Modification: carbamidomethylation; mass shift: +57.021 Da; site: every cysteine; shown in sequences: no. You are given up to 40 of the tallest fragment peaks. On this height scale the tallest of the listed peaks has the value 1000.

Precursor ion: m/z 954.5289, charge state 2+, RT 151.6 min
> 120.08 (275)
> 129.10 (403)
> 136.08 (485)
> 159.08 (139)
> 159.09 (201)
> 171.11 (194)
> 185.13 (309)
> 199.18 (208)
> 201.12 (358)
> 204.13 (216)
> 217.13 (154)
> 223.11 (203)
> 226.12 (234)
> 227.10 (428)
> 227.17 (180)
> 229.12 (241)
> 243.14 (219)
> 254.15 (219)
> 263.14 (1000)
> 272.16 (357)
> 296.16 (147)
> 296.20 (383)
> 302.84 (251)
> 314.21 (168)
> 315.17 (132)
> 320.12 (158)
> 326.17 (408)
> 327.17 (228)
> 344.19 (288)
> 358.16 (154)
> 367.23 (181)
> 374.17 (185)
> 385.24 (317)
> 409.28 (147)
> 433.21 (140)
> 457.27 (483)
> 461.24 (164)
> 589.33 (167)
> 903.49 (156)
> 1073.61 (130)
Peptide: LASYSLSLGIVTNKPTPF
Match confidence: 85%
Other candidates: anything else (prob. 15%)
PTMs: none | Calculated monoisotopic mass: 1907.0404 Da | Explained intensity: 42% | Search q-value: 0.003 | From protein: Phosphoglycolate phosphatase (gph, B4F0B5) | Protein positions: 109-126 | Organism: Proteus mirabilis
Fragment annotation:
> 120.08 (275) (imm F)
> 129.10 (403) (none)
> 136.08 (485) (imm Y)
> 159.08 (139) (none)
> 159.09 (201) (none)
> 171.11 (194) (none)
> 185.13 (309) (b2)
> 199.18 (208) (none)
> 201.12 (358) (none)
> 204.13 (216) (none)
> 217.13 (154) (none)
> 223.11 (203) (none)
> 226.12 (234) (none)
> 227.10 (428) (none)
> 227.17 (180) (none)
> 229.12 (241) (none)
> 243.14 (219) (none)
> 254.15 (219) (b3-H2O)
> 263.14 (1000) (y2)
> 272.16 (357) (b3)
> 296.16 (147) (internal PTP)
> 296.20 (383) (internal LSL-H2O)
> 302.84 (251) (none)
> 314.21 (168) (internal LSL)
> 315.17 (132) (internal VTN)
> 320.12 (158) (none)
> 326.17 (408) (none)
> 327.17 (228) (none)
> 344.19 (288) (internal TNK)
> 358.16 (154) (none)
> 367.23 (181) (none)
> 374.17 (185) (none)
> 385.24 (317) (none)
> 409.28 (147) (none)
> 433.21 (140) (none)
> 457.27 (483) (none)
> 461.24 (164) (y4)
> 589.33 (167) (y5)
> 903.49 (156) (y8)
> 1073.61 (130) (y10)

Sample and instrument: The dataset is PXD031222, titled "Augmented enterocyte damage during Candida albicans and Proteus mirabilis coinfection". Species listed for the study: Candida albicans and Proteus mirabilis HI4320. Recorded for this sample: strain: HI4320; medium: KBM cell culture medium; treatment: none (unconditioned medium); time: 5 h. The digesting enzyme was trypsin. MS/MS acquired on Q Exactive HF.